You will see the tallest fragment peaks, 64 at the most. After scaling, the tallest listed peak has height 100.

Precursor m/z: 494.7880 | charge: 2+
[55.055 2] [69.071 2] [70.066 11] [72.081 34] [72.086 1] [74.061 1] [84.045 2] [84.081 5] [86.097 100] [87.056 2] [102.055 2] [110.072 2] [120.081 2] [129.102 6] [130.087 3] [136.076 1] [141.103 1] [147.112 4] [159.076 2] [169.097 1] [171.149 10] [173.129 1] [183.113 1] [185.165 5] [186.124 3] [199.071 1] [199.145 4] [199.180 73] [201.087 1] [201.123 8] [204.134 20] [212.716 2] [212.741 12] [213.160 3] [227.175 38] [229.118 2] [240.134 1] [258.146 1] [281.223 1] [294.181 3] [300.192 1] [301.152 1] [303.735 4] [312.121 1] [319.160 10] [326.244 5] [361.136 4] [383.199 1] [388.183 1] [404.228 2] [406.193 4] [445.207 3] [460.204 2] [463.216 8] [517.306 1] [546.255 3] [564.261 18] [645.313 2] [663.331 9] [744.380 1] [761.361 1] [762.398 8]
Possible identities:
1. LIVVTGSN(deam)GK (confident, 99%)
Mods: deamidation on N8 | Calculated mass: 987.5601 Da | Error: +1.4 ppm | Intensity explained: 86% | Bond coverage: 8 of 9 | Protein's organism: Fructobacillus tropaeoli | Neutral mass: 987.561 Da
Assigned peaks: 86.097 imm. L/I | 199.180 a2 | 227.175 b2 | 72.081 imm. V | 204.134 y2 | 564.261 y6 | 171.149 internal VV-CO | 319.160 y3 | 663.331 y7 | 201.123 internal VT | 762.398 y8 | 463.216 y5 | 129.102 y1-H2O | 326.244 b3 | 84.081 imm. K-NH3 | 185.165 internal IV-CO | 199.145 internal VV | 406.193 y4 | 147.112 y1 | 361.136 internal TGSN(deam) | 546.255 y6-H2O | 186.124 y2-H2O | 445.207 y5-H2O | 130.087 y1-NH3 | 213.160 internal IV | 645.313 y7-H2O | 159.076 internal TG | 173.129 internal VT-CO | 388.183 y4-H2O | 183.113 internal VT-H2O | 301.152 y3-H2O | 258.146 internal VTG | 300.192 internal VVT | 240.134 internal VTG-H2O | 74.061 imm. T

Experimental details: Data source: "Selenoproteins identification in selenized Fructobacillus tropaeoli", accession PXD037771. Organism: Fructobacillus tropaeoli. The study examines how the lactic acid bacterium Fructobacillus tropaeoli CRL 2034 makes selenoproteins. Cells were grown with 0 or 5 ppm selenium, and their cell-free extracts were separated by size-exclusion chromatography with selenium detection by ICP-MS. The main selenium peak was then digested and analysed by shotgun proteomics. Sample conditions: strain: CRL 2034; material: cell-free extract; medium: MRSf; time: 24 h growth; extract: size-exclusion chromatography selenium peak fraction, trypsin digest. The sample was digested using trypsin. Spectra from Q Exactive HF, fragmentation method HCD.